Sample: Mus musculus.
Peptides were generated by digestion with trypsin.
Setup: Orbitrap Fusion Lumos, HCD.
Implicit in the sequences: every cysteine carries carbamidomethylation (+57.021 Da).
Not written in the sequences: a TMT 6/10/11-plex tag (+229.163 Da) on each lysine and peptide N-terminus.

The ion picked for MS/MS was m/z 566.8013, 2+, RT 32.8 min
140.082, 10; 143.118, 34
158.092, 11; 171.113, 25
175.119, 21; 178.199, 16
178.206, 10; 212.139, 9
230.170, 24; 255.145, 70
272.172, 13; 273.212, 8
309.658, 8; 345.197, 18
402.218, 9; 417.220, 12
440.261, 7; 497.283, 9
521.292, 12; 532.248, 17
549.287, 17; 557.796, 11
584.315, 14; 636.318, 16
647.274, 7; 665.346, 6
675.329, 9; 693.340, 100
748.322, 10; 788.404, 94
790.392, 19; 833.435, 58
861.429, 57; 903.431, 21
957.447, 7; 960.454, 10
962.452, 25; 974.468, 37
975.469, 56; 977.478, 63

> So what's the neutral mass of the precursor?
Evaluating 2 × (m/z − 1.00728) gives 1131.588 Da.

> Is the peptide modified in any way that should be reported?
None.

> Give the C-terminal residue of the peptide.
It is arginine (R).

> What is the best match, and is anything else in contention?
DGFSGPAPR - very high, 99%

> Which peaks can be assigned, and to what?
[(175.119, "y(1)"), (272.172, "y(2)"), (440.261, "y(4)"), (497.283, "y(5)"), (584.315, "y(6)"), (788.404, "y(8)"), (345.197, "b(1)"), (402.218, "b(2)"), (549.287, "b(3)"), (636.318, "b(4)"), (693.340, "b(5)"), (790.392, "b(6)"), (861.429, "b(7)"), (158.092, "y(1)-NH3"), (255.145, "y(2)-NH3"), (675.329, "b(5)-H2O"), (521.292, "a(3)"), (665.346, "a(5)"), (833.435, "a(7)"), (557.796, "precursor-H2O++"), (230.170, "whole tag")]

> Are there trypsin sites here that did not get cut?
Missed cleavages: none.